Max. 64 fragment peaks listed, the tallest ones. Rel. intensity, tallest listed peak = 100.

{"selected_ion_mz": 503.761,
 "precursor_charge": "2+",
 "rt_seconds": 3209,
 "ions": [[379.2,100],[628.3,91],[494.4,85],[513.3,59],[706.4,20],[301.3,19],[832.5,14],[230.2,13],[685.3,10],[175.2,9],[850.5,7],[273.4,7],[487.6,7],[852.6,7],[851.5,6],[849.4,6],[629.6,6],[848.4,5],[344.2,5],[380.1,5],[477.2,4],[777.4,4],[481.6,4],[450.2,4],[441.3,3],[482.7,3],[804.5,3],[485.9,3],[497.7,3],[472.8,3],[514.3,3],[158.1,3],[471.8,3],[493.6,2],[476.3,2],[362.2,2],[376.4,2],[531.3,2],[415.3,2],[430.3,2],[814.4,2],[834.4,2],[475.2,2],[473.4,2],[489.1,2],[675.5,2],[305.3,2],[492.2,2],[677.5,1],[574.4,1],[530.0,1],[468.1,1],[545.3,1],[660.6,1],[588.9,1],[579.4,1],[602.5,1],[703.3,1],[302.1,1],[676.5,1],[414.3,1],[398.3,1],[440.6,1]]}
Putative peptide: (tmt)-APDDGFR 99%
Modifications: a TMT 6/10/11-plex tag on the N-terminus
Cleavages seen: 5 of 6
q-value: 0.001
Organism: Paratrimastix pyriformis
Stretches of unproven order: P2-D3
Marked peaks: y1 +R = 175.2; y3 +GF = 379.2; y4 +D = 494.4; y6 +PD = 706.4; b1 +(tmt)-A = 301.3; b3 +PD = 513.3; b4 +D = 628.3; b5 +G = 685.3; b6 +F = 832.5; y1-17 = 158.1; y3-17 = 362.2; y4-18 = 476.3; y4-17 = 477.2; a1 = 273.4; a6 = 804.5; y3 iso1 = 380.1; b3 iso1 = 514.3

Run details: The origin of the sample is Paratrimastix pyriformis. Sample conditions: material: cells; tmt channels: differential centrifugation subcellular fractions (LOPIT). Proteolytic enzyme: trypsin. The measurements used Orbitrap Fusion as the mass spectrometer and CID for fragmentation. Fragment m/z values are accurate only to about 0.5.